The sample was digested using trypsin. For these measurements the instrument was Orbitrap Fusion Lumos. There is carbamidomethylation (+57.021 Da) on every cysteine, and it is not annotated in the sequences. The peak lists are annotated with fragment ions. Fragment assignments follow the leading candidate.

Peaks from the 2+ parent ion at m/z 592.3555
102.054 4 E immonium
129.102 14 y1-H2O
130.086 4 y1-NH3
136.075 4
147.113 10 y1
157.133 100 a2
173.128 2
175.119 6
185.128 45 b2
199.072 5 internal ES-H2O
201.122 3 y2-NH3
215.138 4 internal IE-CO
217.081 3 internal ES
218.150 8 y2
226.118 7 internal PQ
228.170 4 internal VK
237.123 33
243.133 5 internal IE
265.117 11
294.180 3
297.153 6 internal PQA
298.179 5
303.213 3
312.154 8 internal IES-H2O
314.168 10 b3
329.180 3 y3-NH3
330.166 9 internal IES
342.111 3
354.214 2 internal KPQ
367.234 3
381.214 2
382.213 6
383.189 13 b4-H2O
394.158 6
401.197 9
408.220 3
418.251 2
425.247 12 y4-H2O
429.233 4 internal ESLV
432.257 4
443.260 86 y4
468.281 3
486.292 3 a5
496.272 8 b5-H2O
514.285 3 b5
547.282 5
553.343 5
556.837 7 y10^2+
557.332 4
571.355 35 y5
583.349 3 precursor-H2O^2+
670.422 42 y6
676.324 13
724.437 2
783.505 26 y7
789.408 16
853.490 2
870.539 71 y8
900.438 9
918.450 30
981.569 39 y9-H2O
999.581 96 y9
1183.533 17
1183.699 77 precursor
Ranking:
1. AIESLVKPQAK, near certain
Modifications: none; Calculated monoisotopic mass: 1182.6972 Da; Intensity explained: 79%; Cleavages seen: 9 of 10; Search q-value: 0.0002; Observed mass: 1182.696 Da